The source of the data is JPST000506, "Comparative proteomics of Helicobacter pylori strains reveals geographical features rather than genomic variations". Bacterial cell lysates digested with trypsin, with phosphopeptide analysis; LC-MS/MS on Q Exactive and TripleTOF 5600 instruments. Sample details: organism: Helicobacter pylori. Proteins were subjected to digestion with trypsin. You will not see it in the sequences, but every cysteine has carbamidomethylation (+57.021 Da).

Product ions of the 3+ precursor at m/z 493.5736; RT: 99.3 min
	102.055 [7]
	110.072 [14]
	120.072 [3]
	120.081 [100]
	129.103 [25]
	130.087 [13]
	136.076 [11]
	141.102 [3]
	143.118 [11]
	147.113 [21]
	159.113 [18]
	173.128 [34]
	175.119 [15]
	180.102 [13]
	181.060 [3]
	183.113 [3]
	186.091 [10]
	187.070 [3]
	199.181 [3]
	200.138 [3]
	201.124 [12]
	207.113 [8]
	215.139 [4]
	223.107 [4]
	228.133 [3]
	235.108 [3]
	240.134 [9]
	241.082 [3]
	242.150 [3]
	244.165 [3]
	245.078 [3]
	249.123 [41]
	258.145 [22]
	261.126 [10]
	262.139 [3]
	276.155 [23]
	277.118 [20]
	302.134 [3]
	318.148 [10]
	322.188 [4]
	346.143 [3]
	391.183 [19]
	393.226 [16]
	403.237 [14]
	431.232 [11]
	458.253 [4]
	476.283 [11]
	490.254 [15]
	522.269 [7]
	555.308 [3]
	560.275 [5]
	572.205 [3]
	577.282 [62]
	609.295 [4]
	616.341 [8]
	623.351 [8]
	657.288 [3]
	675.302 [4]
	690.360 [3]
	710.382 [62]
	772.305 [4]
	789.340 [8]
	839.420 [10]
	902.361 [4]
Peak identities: {"577.282": "y5", "129.103": "y1-H2O", "276.155": "y2", "258.145": "y2-H2O", "147.113": "y1", "391.183": "y3", "490.254": "y4", "403.237": "a4", "130.087": "y1-NH3", "431.232": "b4", "261.126": "b2", "318.148": "b3", "789.340": "b7", "102.055": "imm E", "560.275": "b5", "675.302": "b6", "302.134": "int SVD", "657.288": "b6-H2O", "690.360": "y6"}
Peptide: LM(+15.99)GIEDNISVDEK
Est. probability: 99%
PTMs: oxidation on M2
Formula: C61H103N15O25S
Theoretical neutral mass: 1477.6970 Da
Precursor mass error: +1.3 ppm
Protein's organism: Helicobacter pylori
Neutral mass: 1477.699 Da
Probably mixed in: FESFSTLR (2+), giving y1 175.119, b2 277.118, y4 476.283, y5 623.351, y6 710.382, y7 839.420